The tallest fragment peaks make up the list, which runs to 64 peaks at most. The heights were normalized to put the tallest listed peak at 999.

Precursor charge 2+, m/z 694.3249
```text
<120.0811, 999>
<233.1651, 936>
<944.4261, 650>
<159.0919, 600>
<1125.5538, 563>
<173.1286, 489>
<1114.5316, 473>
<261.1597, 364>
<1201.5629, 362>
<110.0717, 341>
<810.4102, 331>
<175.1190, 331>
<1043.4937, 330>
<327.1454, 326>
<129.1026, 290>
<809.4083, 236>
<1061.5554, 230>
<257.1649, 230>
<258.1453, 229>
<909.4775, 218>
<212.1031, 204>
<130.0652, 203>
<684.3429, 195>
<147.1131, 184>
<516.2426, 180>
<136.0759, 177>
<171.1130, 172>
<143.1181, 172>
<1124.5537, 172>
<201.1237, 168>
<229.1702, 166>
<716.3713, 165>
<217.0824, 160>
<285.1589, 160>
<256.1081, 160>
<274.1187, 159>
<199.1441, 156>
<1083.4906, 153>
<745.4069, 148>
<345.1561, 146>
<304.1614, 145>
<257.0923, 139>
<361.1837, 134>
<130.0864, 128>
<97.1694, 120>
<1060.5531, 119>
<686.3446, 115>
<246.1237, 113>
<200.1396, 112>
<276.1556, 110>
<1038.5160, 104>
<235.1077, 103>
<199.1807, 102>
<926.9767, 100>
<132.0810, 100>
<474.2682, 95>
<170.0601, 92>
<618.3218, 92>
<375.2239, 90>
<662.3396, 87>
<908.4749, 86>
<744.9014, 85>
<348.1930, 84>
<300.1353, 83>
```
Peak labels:
- y1, 175.1190
- y2, 304.1614
- y3, 361.1837
- y4, 474.2682
- y6, 716.3713
- y7, 944.4261
- y8, 1043.4937
- y9, 1114.5316
- y10, 1201.5629
- b2, 274.1187
- b3, 345.1561
- b2-H2O, 256.1081
- b3-H2O, 327.1454
- a2, 246.1237
- internal SAV, 258.1453
- immonium W, 159.0919
Top hit: WSAVC[Nethylmaleimide]NQLGER, probability 99%
Modifications: N-ethylmaleimide on C5
Monoisotopic mass: 1386.6350 Da
Error: +0.2 ppm
Explained intensity: 31%
Backbone bonds with an ion: 9 of 10
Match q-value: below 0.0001
Order taken from the database: N6-Q7
Probably co-isolated: IFSEVSM[Oxidation]SLVEK [z=2] - y1 147.1131, b2 261.1597, y2 276.1556, b3 348.1930, y3 375.2239, y7 809.4083, y8 908.4749, y10 1124.5537

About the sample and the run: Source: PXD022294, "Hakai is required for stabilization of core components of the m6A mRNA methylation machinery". Sample origin: Drosophila melanogaster. Recorded for this sample: strain: S2R+; material: cells; genotype: control knockdown (lacZ dsRNA). The peptides come from proteins digested with trypsin. Note that the data were acquired on Q Exactive Plus with HCD fragmentation.